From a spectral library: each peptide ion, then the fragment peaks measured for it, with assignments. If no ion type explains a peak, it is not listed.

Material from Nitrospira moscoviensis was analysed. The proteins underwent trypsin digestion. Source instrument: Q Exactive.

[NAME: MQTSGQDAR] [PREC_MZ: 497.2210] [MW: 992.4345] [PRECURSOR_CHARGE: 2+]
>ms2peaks
Mz 74.060 Int 5 [immonium T]
Mz 84.045 Int 9 [immonium Q-NH3]
Mz 101.071 Int 10 [immonium Q]
Mz 104.053 Int 100 [immonium M]
Mz 112.086 Int 3 [immonium R-NH3]
Mz 158.091 Int 5 [y1-NH3]
Mz 175.118 Int 21 [y1]
Mz 243.077 Int 15 [b2-NH3]
Mz 246.154 Int 68 [y2]
Mz 260.104 Int 34 [b2]
Mz 361.181 Int 4 [y3]
Mz 422.695 Int 9 [y8-H2O++]
Mz 489.238 Int 4 [y4]
Mz 546.262 Int 12 [y5]
Mz 633.291 Int 22 [y6]
Mz 734.336 Int 44 [y7]
Mz 845.365 Int 9 [y8-NH3]
END
Certainty: confident, 99%

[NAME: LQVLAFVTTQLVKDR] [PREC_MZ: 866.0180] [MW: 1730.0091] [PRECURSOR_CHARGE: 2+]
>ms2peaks
Mz 120.081 Int 52 [immonium F]
Mz 158.092 Int 9 [y1-NH3]
Mz 175.120 Int 49 [y1]
Mz 225.124 Int 10 [b2-NH3]
Mz 242.150 Int 100 [b2]
Mz 284.197 Int 19 [int(VLA)]
Mz 341.219 Int 39 [b3]
Mz 960.550 Int 29 [y8]
Mz 1059.625 Int 18 [y9]
Mz 1206.691 Int 38 [y10]
Mz 1277.724 Int 32 [y11]
Mz 1390.808 Int 20 [y12]
Mz 1489.872 Int 14 [y13]
END
Certainty: confident, 99%

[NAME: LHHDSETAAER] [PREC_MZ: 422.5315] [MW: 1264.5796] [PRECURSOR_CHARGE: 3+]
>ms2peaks
Mz 102.055 Int 43 [immonium E]
Mz 110.071 Int 99 [immonium H]
Mz 112.087 Int 19 [immonium R-NH3]
Mz 158.092 Int 18 [y1-NH3]
Mz 175.118 Int 100 [y1]
Mz 251.149 Int 23 [b2]
Mz 252.120 Int 12 [b4++]
Mz 286.631 Int 12 [b5-H2O++]
Mz 287.133 Int 13 [y2-NH3]
Mz 295.636 Int 16 [b5++]
Mz 304.160 Int 19 [y2]
Mz 375.197 Int 62 [y3]
Mz 388.211 Int 13 [b3]
Mz 446.233 Int 61 [y4]
Mz 547.280 Int 38 [y5]
END
Certainty: confident, 99%

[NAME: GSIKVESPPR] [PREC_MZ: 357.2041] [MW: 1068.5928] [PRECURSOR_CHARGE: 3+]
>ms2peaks
Mz 84.045 Int 9 [immonium E-H2O]
Mz 84.081 Int 40 [immonium K-NH3]
Mz 86.097 Int 100 [immonium L/I]
Mz 102.055 Int 8 [immonium E]
Mz 112.087 Int 6 [immonium R-NH3]
Mz 117.066 Int 11 [a2]
Mz 145.060 Int 8 [b2]
Mz 158.091 Int 5 [y1-NH3]
Mz 175.119 Int 27 [y1]
Mz 185.116 Int 9 [y3++]
Mz 240.133 Int 5 [b3-H2O]
Mz 255.145 Int 5 [y2-NH3]
Mz 272.171 Int 20 [y2]
Mz 369.222 Int 14 [y3]
Mz 406.732 Int 6 [y7++]
Mz 456.252 Int 11 [y4]
Mz 585.297 Int 9 [y5]
Mz 684.364 Int 11 [y6]
END
Certainty: confident, 99%